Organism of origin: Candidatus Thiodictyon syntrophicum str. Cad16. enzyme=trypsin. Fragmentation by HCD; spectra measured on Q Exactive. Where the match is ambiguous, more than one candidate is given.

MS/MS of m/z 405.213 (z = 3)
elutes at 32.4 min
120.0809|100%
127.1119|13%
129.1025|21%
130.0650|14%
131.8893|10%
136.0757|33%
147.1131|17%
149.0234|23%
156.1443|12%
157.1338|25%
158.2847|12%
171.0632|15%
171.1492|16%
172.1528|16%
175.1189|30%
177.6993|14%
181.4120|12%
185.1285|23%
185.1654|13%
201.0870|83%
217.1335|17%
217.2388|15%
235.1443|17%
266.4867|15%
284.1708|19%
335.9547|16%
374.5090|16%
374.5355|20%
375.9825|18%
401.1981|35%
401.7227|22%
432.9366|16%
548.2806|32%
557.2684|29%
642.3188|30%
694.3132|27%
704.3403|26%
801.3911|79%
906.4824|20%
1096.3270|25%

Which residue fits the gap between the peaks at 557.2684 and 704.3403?
The difference is 147.0719, which corresponds to phenylalanine (F), residue mass 147.0684.

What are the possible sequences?
IAEVPFDSAHK 99%

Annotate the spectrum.
120.0809 = imm(F), 129.1025 = y1-18, 147.1131 = y1, 157.1338 = a2, 185.1285 = b2, 284.1708 = y2, 401.1981 = y7^2, 557.2684 = y5, 704.3403 = y6, 801.3911 = y7

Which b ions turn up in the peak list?
b2.

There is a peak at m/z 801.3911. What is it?
The annotation at m/z 801.3911 is y7, which stands for the last 7 residues (PFDSAHK), charge 1+.

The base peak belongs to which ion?
m/z: 120.0809 | Ion: imm(F) | Description: the immonium ion of phenylalanine

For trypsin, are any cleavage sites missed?
Count: 0.